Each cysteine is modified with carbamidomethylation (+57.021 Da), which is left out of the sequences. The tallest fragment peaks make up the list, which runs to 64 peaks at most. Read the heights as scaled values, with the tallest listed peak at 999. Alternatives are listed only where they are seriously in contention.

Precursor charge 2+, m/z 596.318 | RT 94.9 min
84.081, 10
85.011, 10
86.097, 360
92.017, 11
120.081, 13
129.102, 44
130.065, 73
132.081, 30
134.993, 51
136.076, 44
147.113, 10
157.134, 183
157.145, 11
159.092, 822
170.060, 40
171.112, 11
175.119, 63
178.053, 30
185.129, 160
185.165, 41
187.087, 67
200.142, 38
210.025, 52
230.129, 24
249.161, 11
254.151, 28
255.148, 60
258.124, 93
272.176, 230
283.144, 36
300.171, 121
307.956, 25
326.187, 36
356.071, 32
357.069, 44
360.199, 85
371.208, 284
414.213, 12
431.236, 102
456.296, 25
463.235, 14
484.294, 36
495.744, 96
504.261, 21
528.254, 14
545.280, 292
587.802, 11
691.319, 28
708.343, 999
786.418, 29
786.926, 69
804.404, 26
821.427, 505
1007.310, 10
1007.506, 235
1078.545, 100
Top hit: LAWLYNAGQR
P(correct): 99%
Close rivals: none
PTMs: none
Chemical formula: C55H82N16O14
Monoisotopic mass: 1190.6196 Da
Share of listed intensity explained: 84%
Taxon: Pseudomonas aeruginosa
Peak labels:
Imm-L/I: 86.10
Imm-Y: 136.08
a2: 157.13
Imm-W: 159.09
y1: 175.12
b2: 185.13
int. AW-CO: 230.13
int. AW: 258.12
int. WL-CO: 272.18
int. WL: 300.17
y3: 360.20
b3: 371.21
y4-NH3: 414.21
y4: 431.24
a4: 456.30
int. WLY: 463.24
b4: 484.29
y8-NH3++: 495.74
y8++: 504.26
y5-NH3: 528.25
y5: 545.28
prec-NH3++: 587.80
y6-NH3: 691.32
y6: 708.34
y7-NH3: 804.40
y7: 821.43
y8: 1007.51
y9: 1078.55

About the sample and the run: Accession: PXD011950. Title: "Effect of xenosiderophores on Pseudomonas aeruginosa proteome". Origin (species): Pseudomonas aeruginosa PAO1. The study asks how Pseudomonas aeruginosa changes its proteome when it senses siderophores made by other microbes (xenosiderophores). PAO1 was grown under iron starvation with or without different xenosiderophores, and cell lysates were analysed by shotgun proteomics in biological triplicates. Cells lysed by sonication; protein precipitated with ammonium acetate in methanol, reduced, alkylated and digested with trypsin; nanoLC-MS/MS on an EASY-nLC 1000 with a Q Exactive Plus, label-free shotgun proteomics. Recorded for this sample: strain: PAO1; material: cell lysate; medium: iron-starvation medium. Protein digestion was performed with trypsin.